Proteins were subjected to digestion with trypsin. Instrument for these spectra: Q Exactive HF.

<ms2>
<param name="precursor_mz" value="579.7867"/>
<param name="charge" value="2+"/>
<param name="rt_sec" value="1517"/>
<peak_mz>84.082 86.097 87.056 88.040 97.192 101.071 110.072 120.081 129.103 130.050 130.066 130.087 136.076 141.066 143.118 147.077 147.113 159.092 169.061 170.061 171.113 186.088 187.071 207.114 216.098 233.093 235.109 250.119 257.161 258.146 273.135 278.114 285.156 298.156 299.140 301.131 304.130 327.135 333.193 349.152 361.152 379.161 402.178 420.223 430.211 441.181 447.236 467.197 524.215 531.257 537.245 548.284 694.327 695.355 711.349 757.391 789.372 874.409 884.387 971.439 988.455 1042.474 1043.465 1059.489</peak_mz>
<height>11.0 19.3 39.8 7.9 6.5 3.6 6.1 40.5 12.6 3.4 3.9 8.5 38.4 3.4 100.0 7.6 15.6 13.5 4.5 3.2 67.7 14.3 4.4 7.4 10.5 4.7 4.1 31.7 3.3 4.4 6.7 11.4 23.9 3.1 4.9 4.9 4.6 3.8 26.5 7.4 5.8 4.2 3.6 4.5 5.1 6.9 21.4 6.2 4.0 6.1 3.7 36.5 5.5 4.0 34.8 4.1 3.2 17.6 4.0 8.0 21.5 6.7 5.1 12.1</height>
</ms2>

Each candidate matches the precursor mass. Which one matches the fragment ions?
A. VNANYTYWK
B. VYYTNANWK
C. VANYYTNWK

The answer is C.

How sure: firm, 99%
Peak identities: 143.118 (a2), 171.113 (b2), 87.056 (Imm-N), 136.076 (Imm-Y), 548.284 (y4), 711.349 (y5), 250.119 (NY-CO internal), 333.193 (y2), 285.156 (b3), 988.455 (y7), 447.236 (y3), 874.409 (y6), 147.113 (y1), 186.088 (AN internal), 159.092 (Imm-W), 129.103 (y1-H2O), 1059.489 (y8), 278.114 (NY internal), 84.082 (Imm-K-NH3), 216.098 (TN internal), 130.087 (y1-NH3), 349.152 (ANY internal), 1042.474 (y8-NH3), 273.135 (NW-CO internal), 531.257 (y4-NH3), 361.152 (YTN-H2O internal), 694.327 (b6-H2O), 430.211 (b4-H2O), 299.140 (YY-CO internal), 301.131 (NW internal), 379.161 (YTN internal), 327.135 (YY internal), 402.178 (TNW internal), 257.161 (a3)